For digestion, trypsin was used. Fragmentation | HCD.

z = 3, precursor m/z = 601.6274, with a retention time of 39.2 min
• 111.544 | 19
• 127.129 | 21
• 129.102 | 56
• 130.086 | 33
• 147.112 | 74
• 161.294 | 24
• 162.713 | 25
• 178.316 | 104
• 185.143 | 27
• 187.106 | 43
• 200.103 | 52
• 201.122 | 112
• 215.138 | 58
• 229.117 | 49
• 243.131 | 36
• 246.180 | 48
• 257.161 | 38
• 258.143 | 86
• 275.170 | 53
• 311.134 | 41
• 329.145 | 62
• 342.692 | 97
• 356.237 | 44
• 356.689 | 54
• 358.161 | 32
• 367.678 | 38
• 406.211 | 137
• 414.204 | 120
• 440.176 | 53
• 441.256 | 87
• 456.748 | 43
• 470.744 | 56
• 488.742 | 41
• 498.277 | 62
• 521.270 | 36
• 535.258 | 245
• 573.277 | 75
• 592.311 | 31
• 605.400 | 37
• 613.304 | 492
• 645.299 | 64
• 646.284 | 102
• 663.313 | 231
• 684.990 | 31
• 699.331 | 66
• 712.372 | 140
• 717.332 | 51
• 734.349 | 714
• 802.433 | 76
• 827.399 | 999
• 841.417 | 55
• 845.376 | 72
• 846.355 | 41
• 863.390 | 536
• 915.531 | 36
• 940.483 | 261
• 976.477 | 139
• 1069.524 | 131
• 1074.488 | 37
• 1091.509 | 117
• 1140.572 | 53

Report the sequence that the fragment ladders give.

Precursor at m/z 601.6274 and 3+, hence neutral mass 1801.860 Da.

Reading the y ions from the C-terminus, with water plus a proton (19.018) as the start:
y1 147.112: +128.094 = K
y2 275.170: +128.058 = Q
y3 406.211: +131.041 = M
y4 535.258: +129.047 = E
y5 663.313: +128.055 = Q
y6 734.349: +71.036 = A
y7 863.390: +129.041 = E
y8 976.477: +113.087 = L/I
y9 1091.509: +115.032 = D
Last y -> MH+ (whole peptide): 711.36 = a gap (residues unknown)

The b series goes from the N-terminus, and its starting value is a proton (1.007):
b? 441.256: +440.249 = a gap (residues unknown)
b? 498.277: +57.021 = G
b? 613.304: +115.027 = D
b? 712.372: +99.068 = V
b? 827.399: +115.027 = D
b? 940.483: +113.084 = L/I
b? 1069.524: +129.041 = E
b? 1140.572: +71.048 = A

Sequence with mass gaps: [440.249 Da]GDVDLEAQEMQK. Any L could be I.

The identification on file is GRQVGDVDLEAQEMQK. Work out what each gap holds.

The gap of 440.249 is GRQV, calculated 440.250.
Peptide mass: 1801.863 Da (calculated).

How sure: secure, 99%
Peak labels: b8 827.40, y6 734.35, y7 863.39, b6 613.30, b9 940.48, y4 535.26, y5 663.31, b7 712.37, y8 976.48, y3 406.21, b10 1069.52, b8²⁺ 414.20, y9 1091.51, int DL-CO 201.12, y5-NH3 646.28, b4 441.26, y2-NH3 258.14, y1 147.11, y7-H2O 845.38, b13²⁺ 699.33, y5-H2O 645.30, b5 498.28, int EAQ 329.15, y1-H2O 129.10, b9²⁺ 470.74, b7²⁺ 356.69, y2 275.17, b11 1140.57, int AQ 200.10, y6-NH3 717.33, int DL 229.12, int EAQ-H2O 311.13, y8²⁺ 488.74, y7-NH3 846.36, y6²⁺ 367.68, y2-H2O 257.16, y9-NH3 1074.49, y1-NH3 130.09, int DLE 358.16